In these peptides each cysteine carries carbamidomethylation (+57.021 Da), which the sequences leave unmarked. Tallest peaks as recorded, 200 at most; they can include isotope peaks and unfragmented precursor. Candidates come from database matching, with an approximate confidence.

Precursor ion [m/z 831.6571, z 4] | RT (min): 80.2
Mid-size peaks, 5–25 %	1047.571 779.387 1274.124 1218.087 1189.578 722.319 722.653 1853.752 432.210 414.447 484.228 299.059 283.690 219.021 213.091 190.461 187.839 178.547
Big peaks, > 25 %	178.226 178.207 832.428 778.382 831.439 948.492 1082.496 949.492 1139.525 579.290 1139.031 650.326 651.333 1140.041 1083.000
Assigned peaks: [(579.290, "y4"), (650.326, "y5"), (778.382, "y6"), (948.492, "y8"), (1047.571, "y9"), (213.091, "b2"), (1082.496, "b18(2+)"), (1139.031, "b19(2+)"), (779.387, "y6 iso1"), (949.492, "y8 iso1"), (1083.000, "b18(2+) iso1"), (1139.525, "b19(2+) iso1")]
Candidates:
  DPQGLGLHFYK(+114.04)HGEPEEDIVGLQAFQER (60%)

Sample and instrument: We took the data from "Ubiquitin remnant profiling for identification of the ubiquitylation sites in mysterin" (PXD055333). Taxonomy: Homo sapiens. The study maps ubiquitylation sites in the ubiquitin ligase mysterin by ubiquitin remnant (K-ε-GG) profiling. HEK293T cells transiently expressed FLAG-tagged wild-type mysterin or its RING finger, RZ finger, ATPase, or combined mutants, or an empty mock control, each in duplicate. Experimental condition: strain: HEK293T; material: cells; genotype: mysterin RING finger mutant (H4014N) overexpression; extract: K-ε-GG ubiquitin remnant peptide enrichment. The digest was prepared with trypsin. Peptides were fragmented with HCD and the spectra were recorded on Orbitrap Fusion Lumos.